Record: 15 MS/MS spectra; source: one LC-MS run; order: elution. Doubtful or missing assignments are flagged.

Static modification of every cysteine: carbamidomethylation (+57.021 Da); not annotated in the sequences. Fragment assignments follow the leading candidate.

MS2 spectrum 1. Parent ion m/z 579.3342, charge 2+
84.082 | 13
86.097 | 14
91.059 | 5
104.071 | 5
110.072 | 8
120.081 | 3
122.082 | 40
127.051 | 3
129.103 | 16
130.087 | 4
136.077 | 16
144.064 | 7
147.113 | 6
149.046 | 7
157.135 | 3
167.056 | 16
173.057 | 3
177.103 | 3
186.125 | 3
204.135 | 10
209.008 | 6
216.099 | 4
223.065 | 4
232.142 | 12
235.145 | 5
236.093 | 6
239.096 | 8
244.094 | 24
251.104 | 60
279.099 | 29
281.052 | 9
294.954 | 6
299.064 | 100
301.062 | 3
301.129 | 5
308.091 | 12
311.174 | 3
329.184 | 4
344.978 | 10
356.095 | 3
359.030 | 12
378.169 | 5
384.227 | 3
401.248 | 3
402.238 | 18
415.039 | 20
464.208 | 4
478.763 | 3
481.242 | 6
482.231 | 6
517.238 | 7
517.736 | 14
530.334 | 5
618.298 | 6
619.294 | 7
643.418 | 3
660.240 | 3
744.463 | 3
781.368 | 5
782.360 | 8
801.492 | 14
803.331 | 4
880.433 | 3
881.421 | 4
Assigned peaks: 147.11 y1 +K, 402.24 y4 +PGT, 530.33 y5 +K, 643.42 y6 +L, 744.46 y7 +T, 801.49 y8 +G, 401.25 y8^2, 173.06 b2 +GD, 244.09 b3 +A, 129.10 y1-18, 130.09 y1-17, 384.23 y4-18, 216.10 a3, 84.08 imm(K-17), 86.10 imm(L/I)
Putative IDs:
* GDALGTLKPGTK - confident
Modifications: none; Formula: C50H88N14O17; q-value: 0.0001; Order taken from the database: G1-D2, P9-T11
Likely also present: DYVYHYNGK, charge 2, m/z 579.77; its peaks: 204.14 y2, 279.10 b2, 378.17 b3, 481.24 y4, 781.37 y6, 880.43 y7

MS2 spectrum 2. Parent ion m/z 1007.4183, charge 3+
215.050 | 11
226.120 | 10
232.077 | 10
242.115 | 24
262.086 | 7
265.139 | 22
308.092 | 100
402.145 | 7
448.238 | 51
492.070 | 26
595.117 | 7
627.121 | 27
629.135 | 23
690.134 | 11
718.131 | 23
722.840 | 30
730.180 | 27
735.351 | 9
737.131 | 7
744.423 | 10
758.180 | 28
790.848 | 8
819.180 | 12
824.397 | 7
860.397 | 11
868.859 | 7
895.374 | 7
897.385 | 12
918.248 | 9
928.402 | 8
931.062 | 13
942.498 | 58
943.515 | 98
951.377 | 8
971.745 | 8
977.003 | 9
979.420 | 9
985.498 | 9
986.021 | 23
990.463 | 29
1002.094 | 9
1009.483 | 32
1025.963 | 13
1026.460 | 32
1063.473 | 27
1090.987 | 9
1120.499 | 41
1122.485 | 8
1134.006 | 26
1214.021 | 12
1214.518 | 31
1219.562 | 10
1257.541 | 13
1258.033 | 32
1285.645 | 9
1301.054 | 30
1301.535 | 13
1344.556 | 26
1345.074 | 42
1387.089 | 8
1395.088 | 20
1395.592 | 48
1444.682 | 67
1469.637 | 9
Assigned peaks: 448.24 y3 +CIR, 735.35 y6 +TAD, 895.37 y7 +C, 1063.47 y9 +PA, 1120.50 y10 +G, 1219.56 y11 +V, 1444.68 y13 +PQ, 722.84 y13^2, 1025.96 y18^2, 1134.01 y20^2 +SE, 1214.02 y21^2 +C, 1257.54 y22^2 +S, 1301.05 y23^2 +S, 1344.56 y24^2 +S, 1395.09 y25^2 +T, 232.08 b2 +AC, 402.15 b4-18, 226.12 internal GPA, 1026.46 y18^2 13C, 1214.52 y21^2 13C, 1258.03 y22^2 13C, 1395.59 y25^2 13C
Putative IDs:
* ACTSSSCSEATCHHPQVGPACTADCIR - confident
Modifications: only the fixed ones; Formula: C116H186N40O45S5; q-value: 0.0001; Order taken from the database: A1-C2, S8-E9, A10-H14, P15-Q16, P19-A20, T22-D24, C25-R27

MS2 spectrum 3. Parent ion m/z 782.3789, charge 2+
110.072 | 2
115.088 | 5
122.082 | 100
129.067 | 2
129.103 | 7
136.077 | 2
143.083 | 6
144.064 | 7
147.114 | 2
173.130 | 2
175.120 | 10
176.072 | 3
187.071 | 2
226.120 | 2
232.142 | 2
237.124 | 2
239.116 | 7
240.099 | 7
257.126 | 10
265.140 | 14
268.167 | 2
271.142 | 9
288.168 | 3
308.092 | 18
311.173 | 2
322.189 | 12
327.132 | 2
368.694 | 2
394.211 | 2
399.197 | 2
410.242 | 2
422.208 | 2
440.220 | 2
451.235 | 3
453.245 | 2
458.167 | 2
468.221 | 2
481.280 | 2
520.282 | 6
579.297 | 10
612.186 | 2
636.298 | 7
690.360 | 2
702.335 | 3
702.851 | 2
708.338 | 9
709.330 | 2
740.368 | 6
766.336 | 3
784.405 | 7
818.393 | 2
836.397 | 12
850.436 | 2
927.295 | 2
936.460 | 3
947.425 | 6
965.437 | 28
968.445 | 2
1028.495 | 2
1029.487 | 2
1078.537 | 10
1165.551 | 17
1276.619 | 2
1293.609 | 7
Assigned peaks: 175.12 y1 +R, 322.19 y2 +F, 451.24 y3 +E, 579.30 y4 +Q, 708.34 y5 +E, 836.40 y6 +Q, 965.44 y7 +E, 1078.54 y8 +I, 1165.55 y9 +S, 1293.61 y10 +Q, 143.08 b2 +AA, 271.14 b3 +Q, 399.20 b4 +Q, 818.39 y6-18, 947.43 y7-18, 702.34 y11-18^2, 468.22 b5-18, 968.45 b9-17, 115.09 a2
Putative IDs:
* AAQQSIEQEQEFR - confident
Modifications: none; Formula: C65H102N20O25; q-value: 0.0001; Order taken from the database: none

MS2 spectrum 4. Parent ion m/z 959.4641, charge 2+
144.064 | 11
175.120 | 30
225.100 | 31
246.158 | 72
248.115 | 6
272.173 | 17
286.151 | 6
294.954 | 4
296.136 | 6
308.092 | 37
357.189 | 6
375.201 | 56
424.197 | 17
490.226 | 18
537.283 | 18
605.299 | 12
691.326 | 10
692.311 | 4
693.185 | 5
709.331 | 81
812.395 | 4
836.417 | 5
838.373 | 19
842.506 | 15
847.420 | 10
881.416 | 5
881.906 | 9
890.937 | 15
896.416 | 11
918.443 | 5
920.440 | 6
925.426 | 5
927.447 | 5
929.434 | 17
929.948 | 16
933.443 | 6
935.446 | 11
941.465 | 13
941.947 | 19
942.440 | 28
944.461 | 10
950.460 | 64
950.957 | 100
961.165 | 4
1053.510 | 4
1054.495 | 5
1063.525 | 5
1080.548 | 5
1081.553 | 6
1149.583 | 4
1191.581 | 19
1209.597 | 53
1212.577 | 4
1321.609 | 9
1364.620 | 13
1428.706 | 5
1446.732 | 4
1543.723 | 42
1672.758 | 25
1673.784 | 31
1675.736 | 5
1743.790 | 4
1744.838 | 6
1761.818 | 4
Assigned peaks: 175.12 y1 +R, 246.16 y2 +A, 375.20 y3 +E, 490.23 y4 +D, 1080.55 y9, 1209.60 y10 +E, 605.30 y10^2, 691.33 y12^2 +GD, 847.42 y15^2 +AQI, 890.94 y16^2 +S, 225.10 b2 +HS, 296.14 b3 +A, 424.20 b4 +Q, 537.28 b5 +I, 709.33 b7 +GD, 838.37 b8 +E, 1428.71 b13, 1543.72 b14 +D, 1672.76 b15 +E, 1743.79 b16 +A, 357.19 y3-18, 1063.53 y9-17, 1191.58 y10-18, 1364.62 y12-17, 692.31 b7-17, 950.46 prec-18^2, 950.96 prec-17^2, 1081.55 y9 13C
Putative IDs:
* HSAQIGDESFSIRDEAR - confident
Modifications: none; Formula: C79H124N26O30; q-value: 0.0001; Order taken from the database: G6-D7, S9-R13

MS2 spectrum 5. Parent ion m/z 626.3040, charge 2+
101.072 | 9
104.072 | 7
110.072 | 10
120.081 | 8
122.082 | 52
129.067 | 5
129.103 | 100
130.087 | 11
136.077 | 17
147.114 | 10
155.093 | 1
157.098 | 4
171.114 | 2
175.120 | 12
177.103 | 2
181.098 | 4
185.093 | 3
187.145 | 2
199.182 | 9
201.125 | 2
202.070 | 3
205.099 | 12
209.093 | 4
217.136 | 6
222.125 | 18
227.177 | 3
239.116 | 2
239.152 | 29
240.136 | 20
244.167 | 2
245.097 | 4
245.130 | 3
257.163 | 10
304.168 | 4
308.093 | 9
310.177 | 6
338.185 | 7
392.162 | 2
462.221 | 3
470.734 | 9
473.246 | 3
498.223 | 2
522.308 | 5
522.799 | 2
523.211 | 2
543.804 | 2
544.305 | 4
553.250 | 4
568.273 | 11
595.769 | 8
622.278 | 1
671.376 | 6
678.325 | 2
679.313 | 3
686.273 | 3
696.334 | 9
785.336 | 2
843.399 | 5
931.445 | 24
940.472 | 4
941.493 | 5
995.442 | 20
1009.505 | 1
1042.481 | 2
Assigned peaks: 147.11 y1 +K, 310.18 y2 +Y, 473.25 y3 +Y, 995.44 y7, 498.22 y7^2, 257.16 b2 +KQ, 553.25 b8^2, 129.10 y1-18, 130.09 y1-17, 931.45 y7-64, 239.15 b2-18, 240.14 b2-17, 523.21 internal PMFM(ox), 686.27 internal PMFM(ox)Y, 101.07 imm(Q), 120.08 imm(F), 136.08 imm(Y)
Putative IDs:
* KQPMFM(ox)YYK - possible
* KQPM(ox)FMYYK - unlikely
Positional isomers that this scan does not fully resolve.

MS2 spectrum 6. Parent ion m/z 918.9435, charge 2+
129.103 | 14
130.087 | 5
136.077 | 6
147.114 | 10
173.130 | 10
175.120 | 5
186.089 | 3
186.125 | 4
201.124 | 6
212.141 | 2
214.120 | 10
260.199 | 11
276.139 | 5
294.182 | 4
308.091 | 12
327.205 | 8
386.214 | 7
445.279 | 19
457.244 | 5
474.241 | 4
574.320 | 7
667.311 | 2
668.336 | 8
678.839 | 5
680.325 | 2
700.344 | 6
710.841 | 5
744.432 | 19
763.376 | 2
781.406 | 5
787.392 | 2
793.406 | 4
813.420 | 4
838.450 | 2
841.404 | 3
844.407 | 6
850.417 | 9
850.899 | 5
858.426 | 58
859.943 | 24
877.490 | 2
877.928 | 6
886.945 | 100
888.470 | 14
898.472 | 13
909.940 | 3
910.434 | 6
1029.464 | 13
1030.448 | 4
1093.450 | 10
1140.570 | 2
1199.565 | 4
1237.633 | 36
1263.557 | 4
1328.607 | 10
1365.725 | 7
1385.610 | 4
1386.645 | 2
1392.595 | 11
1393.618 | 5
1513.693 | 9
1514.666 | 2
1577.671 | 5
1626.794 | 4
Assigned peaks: 147.11 y1 +K, 260.20 y2 +L, 445.28 y4 +GQ, 574.32 y5 +E, 744.43 y7 +GL, 710.84 y12^2, 201.12 b2 +SI, 1093.45 b9, 1263.56 b11 +GL, 1392.60 b12 +E, 1577.67 b14 +GQ, 129.10 y1-18, 130.09 y1-17, 678.84 y12-64^2, 1199.57 b11-64, 1328.61 b12-64, 173.13 a2, 886.95 prec-64^2, 909.94 prec-18^2, 910.43 prec-17^2
Putative IDs:
* SITDEERM(ox)DGLEGQLK - probable
Modifications: oxidation on M8; Formula: C74H125N21O31S; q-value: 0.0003; Order taken from the database: S1-I2, T3-D4, E5-D9, G10-L11, G13-Q14

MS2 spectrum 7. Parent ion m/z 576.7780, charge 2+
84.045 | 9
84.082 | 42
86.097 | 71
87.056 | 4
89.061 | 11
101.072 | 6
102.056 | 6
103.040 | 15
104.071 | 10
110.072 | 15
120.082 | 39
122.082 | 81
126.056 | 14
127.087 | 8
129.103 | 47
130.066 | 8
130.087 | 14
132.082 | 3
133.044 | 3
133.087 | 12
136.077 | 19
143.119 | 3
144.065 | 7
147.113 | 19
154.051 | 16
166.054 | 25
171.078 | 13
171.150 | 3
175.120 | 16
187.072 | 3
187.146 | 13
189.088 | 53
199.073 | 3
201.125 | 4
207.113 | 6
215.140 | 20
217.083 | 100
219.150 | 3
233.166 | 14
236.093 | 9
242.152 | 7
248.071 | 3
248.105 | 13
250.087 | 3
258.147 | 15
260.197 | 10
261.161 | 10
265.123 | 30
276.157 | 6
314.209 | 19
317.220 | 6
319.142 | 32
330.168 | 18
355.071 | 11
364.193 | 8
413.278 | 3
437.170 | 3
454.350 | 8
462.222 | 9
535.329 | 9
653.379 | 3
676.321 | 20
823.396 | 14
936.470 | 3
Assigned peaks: 147.11 y1 +K, 276.16 y2 +E, 462.22 y4 +AD, 676.32 y6 +VD, 823.40 y7 +F, 936.47 y8 +L, 217.08 b2 +SE, 330.17 b3 +L, 129.10 y1-18, 130.09 y1-17, 258.15 y2-18, 199.07 b2-18, 189.09 a2, 84.05 imm(E-18), 84.08 imm(K-17), 86.10 imm(L/I), 102.06 imm(E), 120.08 imm(F)
Putative IDs:
* SELFVDADEK - confident
Modifications: none; Formula: C50H77N11O20; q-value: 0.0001; Order taken from the database: S1-E2, V5-D6, A7-D8

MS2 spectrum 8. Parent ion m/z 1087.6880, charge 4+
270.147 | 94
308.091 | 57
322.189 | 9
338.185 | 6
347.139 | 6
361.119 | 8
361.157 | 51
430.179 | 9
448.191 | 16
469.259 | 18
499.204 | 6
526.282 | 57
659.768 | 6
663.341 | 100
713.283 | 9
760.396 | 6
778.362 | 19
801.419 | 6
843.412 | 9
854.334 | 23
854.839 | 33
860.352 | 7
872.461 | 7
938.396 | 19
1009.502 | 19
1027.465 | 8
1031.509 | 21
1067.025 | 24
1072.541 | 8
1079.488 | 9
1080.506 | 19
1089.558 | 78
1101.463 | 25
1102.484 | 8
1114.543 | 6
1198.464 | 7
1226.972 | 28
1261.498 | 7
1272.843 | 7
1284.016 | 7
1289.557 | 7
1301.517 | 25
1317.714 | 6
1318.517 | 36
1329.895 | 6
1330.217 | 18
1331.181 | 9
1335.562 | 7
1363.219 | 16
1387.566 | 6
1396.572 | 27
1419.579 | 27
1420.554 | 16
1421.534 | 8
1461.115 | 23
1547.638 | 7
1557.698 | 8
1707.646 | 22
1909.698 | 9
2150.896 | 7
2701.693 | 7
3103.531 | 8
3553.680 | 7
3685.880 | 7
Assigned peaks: 322.19 y2 +FR, 469.26 y3 +F, 526.28 y4 +G, 663.34 y5 +H, 778.36 y6 +D, 938.40 y7 +C, 1101.46 y8 +Y, 1261.50 y9 +C, 1318.52 y10 +G, 659.77 y10^2, 1419.58 y11 +T, 1547.64 y12 +Q, 1707.65 y13 +C, 854.33 y13^2, 1909.70 y15 +SD, 1198.46 y19^2, 1226.97 y20^2 +G, 361.16 b3 +TCV, 448.19 b4 +S, 1301.52 y10-17, 1387.57 y23-17^2, 430.18 b4-18, 347.14 internal CVS, 361.12 internal CAE, 854.84 y13^2 13C
Putative IDs:
* TCVSSSCAEATCDKPQIGPQCTSDCQTGCYCDHGFFR - probable
Modifications: only the fixed ones; Formula: C173H263N53O65S7; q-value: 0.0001; Order taken from the database: T1-V3, S5-I17, P19-T22, S23-D24, F36-R37

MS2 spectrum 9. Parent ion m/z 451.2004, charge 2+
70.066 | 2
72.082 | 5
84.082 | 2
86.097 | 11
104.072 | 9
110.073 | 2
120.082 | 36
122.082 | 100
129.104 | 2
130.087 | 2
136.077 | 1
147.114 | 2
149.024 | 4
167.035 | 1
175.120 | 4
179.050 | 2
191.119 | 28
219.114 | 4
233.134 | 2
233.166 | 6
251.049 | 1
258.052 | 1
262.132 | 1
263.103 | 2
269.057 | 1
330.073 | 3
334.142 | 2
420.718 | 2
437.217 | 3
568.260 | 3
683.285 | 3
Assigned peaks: 175.12 y1 +R, 437.22 y3 +FD, 568.26 y4 +M, 683.29 y5 +D, 219.11 b2 +AF, 334.14 b3 +D, 191.12 a2, 120.08 imm(F)
Putative IDs:
* AFDMFDR - confident
Modifications: none; Formula: C40H56N10O12S; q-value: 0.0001; Order taken from the database: A1-F2, F5-D6

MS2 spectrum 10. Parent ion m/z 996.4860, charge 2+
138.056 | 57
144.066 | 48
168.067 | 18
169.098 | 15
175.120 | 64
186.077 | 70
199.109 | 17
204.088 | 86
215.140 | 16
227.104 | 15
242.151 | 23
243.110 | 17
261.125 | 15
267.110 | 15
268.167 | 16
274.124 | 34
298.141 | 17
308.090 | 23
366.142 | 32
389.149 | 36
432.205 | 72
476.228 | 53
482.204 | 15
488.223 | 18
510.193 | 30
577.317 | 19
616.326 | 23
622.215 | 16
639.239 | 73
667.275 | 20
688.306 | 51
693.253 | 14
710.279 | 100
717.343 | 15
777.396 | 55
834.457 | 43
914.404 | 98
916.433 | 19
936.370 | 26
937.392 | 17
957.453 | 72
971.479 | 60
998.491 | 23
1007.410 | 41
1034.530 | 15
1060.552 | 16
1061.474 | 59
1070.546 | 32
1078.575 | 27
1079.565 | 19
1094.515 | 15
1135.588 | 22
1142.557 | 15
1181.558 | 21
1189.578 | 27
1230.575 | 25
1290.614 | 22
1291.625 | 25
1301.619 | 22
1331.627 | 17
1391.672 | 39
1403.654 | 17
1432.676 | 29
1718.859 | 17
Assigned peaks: 175.12 y1 +R, 476.23 y3 +WD, 688.31 y5 +PD, 914.40 y7 +PE, 1061.47 y8 +F, 1189.58 y9 +K, 1290.61 y10 +T, 1391.67 y11 +T, 1718.86 y14 +LDV, 274.12 b2 +IC, 1078.58 b9, 1060.55 b9-18, 389.15 internal CLD, 488.22 internal CLDV, 1291.63 y10 13C
Putative IDs:
* ICLDVTTKFPEPDWDR - confident
Modifications: only the fixed ones; Formula: C89H134N22O28S; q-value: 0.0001; Order taken from the database: I1-C2, L3-V5, P10-E11, P12-D13, W14-D15

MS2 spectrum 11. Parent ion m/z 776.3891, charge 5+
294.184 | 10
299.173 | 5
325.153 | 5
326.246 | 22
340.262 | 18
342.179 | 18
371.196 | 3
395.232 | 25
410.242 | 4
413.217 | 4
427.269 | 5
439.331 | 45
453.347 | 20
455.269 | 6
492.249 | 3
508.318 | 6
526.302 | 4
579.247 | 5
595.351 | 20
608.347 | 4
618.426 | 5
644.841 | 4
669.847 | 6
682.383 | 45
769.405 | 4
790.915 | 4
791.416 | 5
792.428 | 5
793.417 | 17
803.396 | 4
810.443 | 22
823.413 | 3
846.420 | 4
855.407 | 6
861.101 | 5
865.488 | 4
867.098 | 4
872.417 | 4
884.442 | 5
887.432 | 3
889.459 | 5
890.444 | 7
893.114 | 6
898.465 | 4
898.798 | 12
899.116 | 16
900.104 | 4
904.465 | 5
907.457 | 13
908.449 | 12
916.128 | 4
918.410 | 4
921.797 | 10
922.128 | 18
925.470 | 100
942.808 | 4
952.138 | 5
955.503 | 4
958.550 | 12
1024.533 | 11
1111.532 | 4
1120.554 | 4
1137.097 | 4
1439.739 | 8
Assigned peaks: 294.18 y2 +FK, 395.23 y3 +T, 508.32 y4 +I, 595.35 y5 +S, 682.38 y6 +S, 810.44 y7 +Q, 925.47 y8 +D, 1024.53 y9 +V, 342.18 b3 +LNN, 455.27 b4 +L, 526.30 b5 +A, 669.85 b12^2, 790.92 b14^2 +IE, 898.47 b16^2 +SQ, 1137.10 b20^2, 898.80 b24^3, 952.14 b25^3 +C, 792.43 y7-18, 793.42 y7-17, 907.46 y8-18, 908.45 y8-17, 325.15 b3-17, 608.35 b6-17, 889.46 b16-18^2, 427.27 a4, 299.17 internal NLA, 413.22 internal NNLA, 791.42 b14^2 13C
Putative IDs:
* LNNLAVFHEGKDIESQLNLHYGSNCVDQSSITFK - probable
Modifications: only the fixed ones; Formula: C169H261N47O56S; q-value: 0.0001; Order taken from the database: L1-N3, V6-D12, I13-E14, S15-Q16, L17-H20, Y21-N24, F33-K34

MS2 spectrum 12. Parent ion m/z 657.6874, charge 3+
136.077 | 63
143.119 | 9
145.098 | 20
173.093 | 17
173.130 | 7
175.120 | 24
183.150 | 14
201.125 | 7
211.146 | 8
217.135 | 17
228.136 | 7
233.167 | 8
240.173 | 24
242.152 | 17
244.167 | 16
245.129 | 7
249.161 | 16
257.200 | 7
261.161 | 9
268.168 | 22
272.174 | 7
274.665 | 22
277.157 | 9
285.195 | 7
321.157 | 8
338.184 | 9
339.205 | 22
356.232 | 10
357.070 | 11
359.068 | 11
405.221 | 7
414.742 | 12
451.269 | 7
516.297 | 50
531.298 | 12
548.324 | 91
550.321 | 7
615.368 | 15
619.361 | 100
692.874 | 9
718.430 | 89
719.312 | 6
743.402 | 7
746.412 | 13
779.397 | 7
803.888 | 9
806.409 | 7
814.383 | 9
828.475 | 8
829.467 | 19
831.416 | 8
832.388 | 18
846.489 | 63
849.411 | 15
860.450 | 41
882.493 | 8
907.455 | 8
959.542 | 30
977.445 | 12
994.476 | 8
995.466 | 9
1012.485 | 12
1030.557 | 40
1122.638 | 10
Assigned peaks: 244.17 y2 +PK, 882.49 y8, 692.87 y12^2, 743.40 y13^2 +T, 268.17 b3 +IGP, 779.40 b14^2, 143.12 a2, 240.17 a3, 136.08 imm(Y)
Putative IDs:
* IGPFATPEYIHYAPGLPK - likely

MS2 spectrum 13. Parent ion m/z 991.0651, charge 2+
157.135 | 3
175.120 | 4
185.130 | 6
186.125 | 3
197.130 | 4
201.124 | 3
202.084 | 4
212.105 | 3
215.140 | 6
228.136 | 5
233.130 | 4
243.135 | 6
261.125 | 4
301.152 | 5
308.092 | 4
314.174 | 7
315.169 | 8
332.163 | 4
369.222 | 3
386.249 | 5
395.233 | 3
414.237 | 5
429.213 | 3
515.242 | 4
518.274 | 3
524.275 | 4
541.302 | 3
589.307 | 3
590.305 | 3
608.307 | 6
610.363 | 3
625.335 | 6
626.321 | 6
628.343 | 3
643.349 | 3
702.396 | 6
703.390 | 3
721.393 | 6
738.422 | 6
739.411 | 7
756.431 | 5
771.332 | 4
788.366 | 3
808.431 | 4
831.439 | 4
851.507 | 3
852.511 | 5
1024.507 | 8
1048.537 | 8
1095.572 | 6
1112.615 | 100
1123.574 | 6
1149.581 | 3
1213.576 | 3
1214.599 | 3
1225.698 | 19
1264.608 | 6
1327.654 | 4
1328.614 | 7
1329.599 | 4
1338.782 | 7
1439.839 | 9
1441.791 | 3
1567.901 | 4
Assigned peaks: 175.12 y1 +R, 518.27 y4 +NTQ, 589.31 y5 +A, 702.40 y6 +L, 831.44 y7 +E, 1112.62 y10 +PAL, 1225.70 y11 +I, 1338.78 y12 +L, 1439.84 y13 +T, 1567.90 y14 +Q, 201.12 b2 +IS, 315.17 b3 +N, 414.24 b4 +V, 643.35 b6 +QT, 756.43 b7 +L, 1095.57 y10-17, 625.34 b6-18, 626.32 b6-17, 738.42 b7-18, 739.41 b7-17, 851.51 b8-18, 157.14 internal AL-28, 185.13 internal AL, 197.13 internal TL-18, 202.08 internal SN, 215.14 internal TL, 228.14 internal VQ, 243.14 internal LE, 301.15 internal SNV, 314.17 internal ALE, 429.21 internal SNVQ
Putative IDs:
* ISNVQTLIPALELANTQR - confident
Modifications: none; Formula: C86H149N25O28; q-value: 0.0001; Order taken from the database: I1-S2, P9-L11, N15-Q17

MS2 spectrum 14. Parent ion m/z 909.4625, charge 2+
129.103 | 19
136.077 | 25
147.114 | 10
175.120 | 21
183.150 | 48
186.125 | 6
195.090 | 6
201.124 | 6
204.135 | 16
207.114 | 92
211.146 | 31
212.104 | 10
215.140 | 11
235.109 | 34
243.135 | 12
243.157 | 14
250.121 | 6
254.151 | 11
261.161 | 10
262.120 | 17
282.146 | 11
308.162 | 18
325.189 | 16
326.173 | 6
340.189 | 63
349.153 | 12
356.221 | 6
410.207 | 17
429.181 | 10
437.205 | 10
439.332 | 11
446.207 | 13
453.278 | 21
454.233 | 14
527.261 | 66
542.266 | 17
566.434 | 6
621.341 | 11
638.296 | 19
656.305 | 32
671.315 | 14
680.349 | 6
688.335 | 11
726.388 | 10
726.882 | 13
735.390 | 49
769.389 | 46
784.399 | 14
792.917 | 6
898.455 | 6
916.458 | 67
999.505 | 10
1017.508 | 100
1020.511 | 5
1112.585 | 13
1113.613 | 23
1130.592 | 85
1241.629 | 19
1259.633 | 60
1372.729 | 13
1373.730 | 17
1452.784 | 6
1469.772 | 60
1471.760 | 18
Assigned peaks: 147.11 y1 +K, 204.14 y2 +G, 527.26 y5 +GEH, 656.31 y6 +E, 769.39 y7 +L, 916.46 y8 +F, 1017.51 y9 +T, 1130.59 y10 +L, 1259.63 y11 +E, 1372.73 y12 +L, 1469.77 y13 +P, 735.39 y13^2, 235.11 b2 +SF, 349.15 b3 +N, 446.21 b4 +P, 688.34 b6 +LE, 129.10 y1-18, 186.13 y2-18, 638.30 y6-18, 898.46 y8-18, 999.51 y9-18, 1112.59 y10-18, 1241.63 y11-18, 726.39 y13-18^2, 726.88 y13-17^2, 429.18 b4-17, 542.27 b5-17, 671.32 b6-17, 784.40 b7-17, 207.11 a2, 183.15 internal PL-28, 195.09 internal HG, 211.15 internal PL, 212.10 internal NP, 215.14 internal LT, 243.14 internal LE, 261.16 internal FL, 262.12 internal FN, 325.19 internal NPL, 340.19 internal PLE, 356.22 internal LEL, 454.23 internal NPLE, 1373.73 y12 13C
Putative IDs:
* SFNPLELTFLEGEHGK - confident
Modifications: none; Formula: C83H124N20O26; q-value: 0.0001; Order taken from the database: S1-F2, G12-H14

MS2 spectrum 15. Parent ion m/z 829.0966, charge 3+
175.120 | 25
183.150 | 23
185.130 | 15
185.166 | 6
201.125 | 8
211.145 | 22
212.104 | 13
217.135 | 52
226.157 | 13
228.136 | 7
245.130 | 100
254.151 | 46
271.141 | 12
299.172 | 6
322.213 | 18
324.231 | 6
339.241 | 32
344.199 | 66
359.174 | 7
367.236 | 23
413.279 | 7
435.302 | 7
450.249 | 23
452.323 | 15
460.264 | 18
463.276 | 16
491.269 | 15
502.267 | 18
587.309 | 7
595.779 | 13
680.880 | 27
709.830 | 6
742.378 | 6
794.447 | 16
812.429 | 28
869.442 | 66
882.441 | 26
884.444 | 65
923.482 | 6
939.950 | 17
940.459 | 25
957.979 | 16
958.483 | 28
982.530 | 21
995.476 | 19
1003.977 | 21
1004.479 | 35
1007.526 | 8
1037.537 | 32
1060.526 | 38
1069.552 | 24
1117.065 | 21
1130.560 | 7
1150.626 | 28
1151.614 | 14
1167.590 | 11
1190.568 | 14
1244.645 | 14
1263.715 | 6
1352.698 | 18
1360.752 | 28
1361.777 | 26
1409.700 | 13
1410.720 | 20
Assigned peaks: 175.12 y1 +R, 450.25 y4 +GFA, 587.31 y5 +H, 812.43 y7 +PQ, 869.44 y8 +G, 982.53 y9 +L, 1069.55 y10 +S, 1352.70 y12 +PW, 1409.70 y13 +G, 884.44 y16^2 +PNF, 957.98 y17^2 +F, 1007.53 y18^2 +V, 228.14 b3 +GGI, 344.20 internal PFV, 359.17 internal FPN, 491.27 internal PFVF, 958.48 y17^2 13C
Putative IDs:
* GGIPFVFPNFGPWSLGPQHGFAR - confident
Modifications: none; Formula: C121H165N31O27; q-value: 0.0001; Order taken from the database: G1-I3, P4-F5, P8-F10, P12-W13, P17-Q18, G20-A22

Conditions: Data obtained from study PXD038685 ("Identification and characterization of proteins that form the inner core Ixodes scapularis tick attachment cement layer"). The study covers Ixodes scapularis and Oryctolagus cuniculus. The study identifies proteins forming the inner core layer of Ixodes scapularis attachment cement, aiming to find targets whose disruption would prevent tick feeding. Cement was isolated by laser-capture microdissection from cryosections of rabbit skin biopsies at sites where adult female ticks had been attached for 6 h or 24 h, and proteins were identified by LC-MS/MS, with unfed tick mouthparts used for comparison. Conditions of this sample: extract: urea protein extract, trypsin digest. Digest: trypsin. Tandem mass spectra were obtained on Q Exactive HF.